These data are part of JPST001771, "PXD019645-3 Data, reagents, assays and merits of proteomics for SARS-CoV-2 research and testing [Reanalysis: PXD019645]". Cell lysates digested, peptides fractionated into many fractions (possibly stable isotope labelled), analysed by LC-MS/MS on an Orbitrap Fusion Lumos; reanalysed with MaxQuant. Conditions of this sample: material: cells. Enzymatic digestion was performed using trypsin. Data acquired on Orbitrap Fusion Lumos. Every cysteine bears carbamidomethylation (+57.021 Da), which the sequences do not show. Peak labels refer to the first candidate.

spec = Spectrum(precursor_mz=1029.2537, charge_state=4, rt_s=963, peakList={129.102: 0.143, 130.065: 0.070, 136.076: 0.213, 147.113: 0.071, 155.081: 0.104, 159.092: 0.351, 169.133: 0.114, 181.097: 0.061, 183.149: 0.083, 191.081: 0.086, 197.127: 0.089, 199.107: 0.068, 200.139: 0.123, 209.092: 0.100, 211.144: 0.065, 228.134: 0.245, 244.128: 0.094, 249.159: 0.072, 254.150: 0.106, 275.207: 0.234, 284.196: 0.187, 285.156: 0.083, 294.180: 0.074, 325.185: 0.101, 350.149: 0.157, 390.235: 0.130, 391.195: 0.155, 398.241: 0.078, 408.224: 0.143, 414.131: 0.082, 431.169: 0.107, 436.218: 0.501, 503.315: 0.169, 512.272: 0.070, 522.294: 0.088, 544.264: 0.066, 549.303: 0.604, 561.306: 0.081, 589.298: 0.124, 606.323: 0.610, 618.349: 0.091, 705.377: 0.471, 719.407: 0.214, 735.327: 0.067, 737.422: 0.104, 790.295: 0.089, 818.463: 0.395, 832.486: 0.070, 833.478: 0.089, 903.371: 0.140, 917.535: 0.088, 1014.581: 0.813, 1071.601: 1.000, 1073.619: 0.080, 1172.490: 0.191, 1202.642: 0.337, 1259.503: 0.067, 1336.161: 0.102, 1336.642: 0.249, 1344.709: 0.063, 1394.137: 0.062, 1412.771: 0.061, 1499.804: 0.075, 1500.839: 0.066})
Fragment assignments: 147.11 = y1 | 275.21 = y2 | 390.24 = y3 | 503.32 = y4 | 618.35 = y5 | 705.38 = y6 | 818.46 = y7 | 917.54 = y8 | 1014.58 = y9 | 1071.60 = y10 | 1202.64 = y11 | 1412.77 = y13 | 1499.80 = y14 | 1336.16 = y25^2 | 737.42 = b7 | 129.10 = y1-18 | 209.09 = b2-18 | 436.22 = b4-18 | 549.30 = b5-18 | 606.32 = b6-18 | 719.41 = b7-18 | 832.49 = b8-18 | 833.48 = b8-17 | 199.11 = a2 | 155.08 = GP internal | 169.13 = PV-28 internal | 183.15 = PI-28 internal | 197.13 = PV internal | 200.14 = IN-28 internal | 211.14 = PI internal | 228.13 = IN internal | 244.13 = DK internal | 254.15 = GPV internal | 284.20 = LGL internal | 285.16 = NLG internal | 325.19 = PIN internal | 350.15 = YW internal | 398.24 = INLG internal | 512.27 = PVISD internal | 136.08 = Y immonium | 159.09 = W immonium
Rank 1: EPINLGLLYWEDPDDMGHHLGPDSPLMGPVISDIDKK, probability 90%
Error: -0.2 ppm
Bonds covered: 15 of 36
Stretches of unproven order: E1-L7, L8-D12, P13-D23, P25-L26